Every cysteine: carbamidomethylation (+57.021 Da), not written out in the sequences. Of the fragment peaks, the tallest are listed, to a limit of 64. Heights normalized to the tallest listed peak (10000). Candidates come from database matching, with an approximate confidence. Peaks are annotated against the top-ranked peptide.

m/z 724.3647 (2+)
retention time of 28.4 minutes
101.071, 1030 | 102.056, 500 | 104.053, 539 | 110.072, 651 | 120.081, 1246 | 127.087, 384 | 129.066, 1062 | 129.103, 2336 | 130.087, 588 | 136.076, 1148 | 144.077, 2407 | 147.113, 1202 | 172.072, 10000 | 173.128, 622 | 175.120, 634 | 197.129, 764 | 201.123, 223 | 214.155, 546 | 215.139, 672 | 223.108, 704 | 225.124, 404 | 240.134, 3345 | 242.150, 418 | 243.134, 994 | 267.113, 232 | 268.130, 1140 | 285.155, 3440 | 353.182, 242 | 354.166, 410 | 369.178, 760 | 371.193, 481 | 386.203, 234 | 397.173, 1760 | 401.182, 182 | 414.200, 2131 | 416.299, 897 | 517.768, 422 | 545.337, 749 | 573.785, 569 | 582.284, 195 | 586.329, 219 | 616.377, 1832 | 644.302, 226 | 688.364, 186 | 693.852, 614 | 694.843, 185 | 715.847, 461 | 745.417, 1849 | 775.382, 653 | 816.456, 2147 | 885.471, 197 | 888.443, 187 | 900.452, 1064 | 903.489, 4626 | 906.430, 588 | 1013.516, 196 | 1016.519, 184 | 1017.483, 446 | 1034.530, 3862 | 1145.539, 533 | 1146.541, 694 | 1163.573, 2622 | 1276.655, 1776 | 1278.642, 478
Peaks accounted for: [(147.113, "y1 +K"), (416.299, "y3 +RL"), (545.337, "y4 +E"), (616.377, "y5 +A"), (745.417, "y6 +E"), (816.456, "y7 +A"), (903.489, "y8 +S"), (1034.530, "y9 +M"), (517.768, "y9^2"), (1163.573, "y10 +E"), (582.284, "y10^2"), (1276.655, "y11 +L"), (172.072, "b1 +(carb)-Q"), (285.155, "b2 +L"), (414.200, "b3 +E"), (129.103, "y1-H2O"), (130.087, "y1-NH3"), (885.471, "y8-H2O"), (1016.519, "y9-H2O"), (1146.541, "y10-NH3"), (268.130, "b2-NH3"), (397.173, "b3-NH3"), (144.077, "a1"), (386.203, "a3"), (715.847, "p-NH3^2"), (215.139, "internal LE-CO"), (225.124, "internal LE-H2O"), (243.134, "internal LE"), (101.071, "immonium Q"), (102.056, "immonium E"), (104.053, "immonium M")]
Possible sequences:
#1 (carb)-QLEMSAEAERLK [0.99]
PTMs: carbamylation on the N-terminus
Monoisotopic mass: 1446.7137 Da
Matched intensity: 72%
Bond coverage: 10 of 11
Protein: Plectin (PLEC, Q15149)
Protein's organism: Homo sapiens
Observed mass: 1446.715 Da
Residues whose order the peaks leave open: R10-L11

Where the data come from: Sample source (organism): Homo sapiens. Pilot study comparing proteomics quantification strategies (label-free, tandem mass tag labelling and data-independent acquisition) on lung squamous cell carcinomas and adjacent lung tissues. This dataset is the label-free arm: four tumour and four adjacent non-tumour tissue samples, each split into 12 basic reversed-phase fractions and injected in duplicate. Conditions of this sample: material: lung tissue; clinical group: lung squamous cell carcinoma tumor; method: label-free LC-MS/MS, Q Exactive, basic reversed-phase fractionation; fraction: bRPLC fraction 03. The sample was digested using trypsin. Acquired with HCD fragmentation.